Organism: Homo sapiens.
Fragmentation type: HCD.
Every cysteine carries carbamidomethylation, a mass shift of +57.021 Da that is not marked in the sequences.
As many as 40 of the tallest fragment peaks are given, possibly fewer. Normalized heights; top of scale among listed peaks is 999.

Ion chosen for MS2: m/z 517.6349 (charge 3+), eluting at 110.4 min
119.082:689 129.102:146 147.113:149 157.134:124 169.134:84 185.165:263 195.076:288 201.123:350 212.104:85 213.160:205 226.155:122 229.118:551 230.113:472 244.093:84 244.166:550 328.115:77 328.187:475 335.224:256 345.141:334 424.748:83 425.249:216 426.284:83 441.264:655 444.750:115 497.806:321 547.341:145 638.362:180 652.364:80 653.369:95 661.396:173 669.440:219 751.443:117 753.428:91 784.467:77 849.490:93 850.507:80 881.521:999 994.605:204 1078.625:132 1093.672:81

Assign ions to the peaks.
147.113 -> y1 +K | 244.166 -> y2 +P | 669.440 -> y6 | 335.224 -> y6^2+ | 784.467 -> y7 +D | 881.521 -> y8 +P | 441.264 -> y8^2+ | 994.605 -> y9 +L | 497.806 -> y9^2+ | 1093.672 -> y10 +V | 547.341 -> y10^2+ | 661.396 -> y12^2+ +DI | 230.113 -> b2 +TQ | 345.141 -> b3 +D | 129.102 -> y1-18 | 226.155 -> y2-18 | 212.104 -> b2-18 | 328.115 -> b3-17 | 652.364 -> b6-18 | 185.165 -> internal-IV-28 | 201.123 -> internal-DI-28 | 213.160 -> internal-IV | 229.118 -> internal-DI | 244.093 -> internal-QD | 328.187 -> internal-DIV | 426.284 -> internal-GRVI | 638.362 -> internal-PDGRVI

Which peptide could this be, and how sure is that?
TQDIVLPDGRVIPK
Reliability: 99%

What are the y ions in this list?
y1, y2, y6, y7, y8, y9, y10 and y12.

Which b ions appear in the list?
b2 and b3.